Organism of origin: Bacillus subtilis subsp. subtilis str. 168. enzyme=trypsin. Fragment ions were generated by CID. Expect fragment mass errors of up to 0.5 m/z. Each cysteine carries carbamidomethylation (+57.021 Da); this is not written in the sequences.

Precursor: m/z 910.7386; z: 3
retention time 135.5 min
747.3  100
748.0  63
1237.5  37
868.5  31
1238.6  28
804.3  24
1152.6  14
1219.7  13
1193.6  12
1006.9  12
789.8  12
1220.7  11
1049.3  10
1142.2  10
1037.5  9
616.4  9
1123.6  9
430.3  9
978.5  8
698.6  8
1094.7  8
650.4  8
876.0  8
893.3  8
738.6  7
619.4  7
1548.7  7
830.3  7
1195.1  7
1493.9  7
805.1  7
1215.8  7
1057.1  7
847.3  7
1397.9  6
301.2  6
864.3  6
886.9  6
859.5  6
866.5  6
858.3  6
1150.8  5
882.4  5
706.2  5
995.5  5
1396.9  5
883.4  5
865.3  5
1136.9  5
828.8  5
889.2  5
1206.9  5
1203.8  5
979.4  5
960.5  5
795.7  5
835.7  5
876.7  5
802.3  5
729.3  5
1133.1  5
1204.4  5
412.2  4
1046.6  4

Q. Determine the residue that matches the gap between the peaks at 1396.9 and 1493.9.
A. The spacing comes out at 97.0. That corresponds to proline (P), residue mass 97.1.

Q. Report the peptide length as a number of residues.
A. 23 amino acid residues.

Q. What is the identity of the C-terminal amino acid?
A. Lysine, written K.

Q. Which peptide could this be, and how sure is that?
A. WDNDSTYIQNPPFFEEMSVEPGK (firm)

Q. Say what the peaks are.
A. [(301.2, "y3"), (412.2, "y4-H2O"), (430.3, "y4"), (616.4, "y6"), (650.4, "y11^2"), (698.6, "y12^2"), (729.3, "y7-H2O"), (747.3, "y7 or y13^2"), (789.8, "b13^2"), (804.3, "y14^2"), (858.3, "y8-H2O"), (864.3, "b7-H2O"), (868.5, "y15^2"), (882.4, "b7"), (978.5, "b8-NH3"), (979.4, "b8-NH3+i"), (995.5, "b8"), (1006.9, "y17^2"), (1057.1, "y18^2"), (1123.6, "b9"), (1142.2, "b19-H2O^2"), (1152.6, "y10"), (1237.5, "b10"), (1238.6, "b10+i"), (1396.9, "y12"), (1493.9, "y13")]